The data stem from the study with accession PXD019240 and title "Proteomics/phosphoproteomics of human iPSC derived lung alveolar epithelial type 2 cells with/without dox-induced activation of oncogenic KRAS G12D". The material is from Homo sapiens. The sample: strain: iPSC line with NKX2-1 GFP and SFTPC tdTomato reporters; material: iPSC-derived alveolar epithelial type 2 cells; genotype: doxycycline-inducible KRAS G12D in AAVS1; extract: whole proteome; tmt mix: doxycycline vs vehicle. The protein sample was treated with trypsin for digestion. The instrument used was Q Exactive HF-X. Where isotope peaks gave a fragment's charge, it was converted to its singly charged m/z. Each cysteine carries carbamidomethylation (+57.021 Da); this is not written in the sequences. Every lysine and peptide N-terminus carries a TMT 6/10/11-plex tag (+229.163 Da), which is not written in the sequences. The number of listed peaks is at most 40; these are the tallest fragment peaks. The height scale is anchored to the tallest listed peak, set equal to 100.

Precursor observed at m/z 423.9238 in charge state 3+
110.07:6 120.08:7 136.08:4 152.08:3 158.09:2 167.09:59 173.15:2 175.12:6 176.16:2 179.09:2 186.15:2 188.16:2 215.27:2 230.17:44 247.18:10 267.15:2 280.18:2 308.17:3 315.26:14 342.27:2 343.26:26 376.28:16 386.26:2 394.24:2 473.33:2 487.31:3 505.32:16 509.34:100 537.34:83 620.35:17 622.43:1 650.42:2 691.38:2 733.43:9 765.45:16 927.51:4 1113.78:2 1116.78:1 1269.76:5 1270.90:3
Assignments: 376.28 y(1) +K, 505.32 y(2) +E, 691.38 y(4) +GE, 927.51 y(6) +HV, 343.26 b(1) +I, 765.45 b(5), 487.31 y(2)-H2O, 315.26 a(1), 1269.76 precursor, 110.07 imm H, 230.17 cleaved tag
Leading candidate: IHVGEEK
Chance of being right: 0.98
Calculated monoisotopic mass: 1268.7494 Da; Matched intensity: 31%; Bonds covered: 4 of 6; Protein match: Seizure 6-like protein (SEZ6L, Q9BYH1); Protein positions: 658-664; Species: Homo sapiens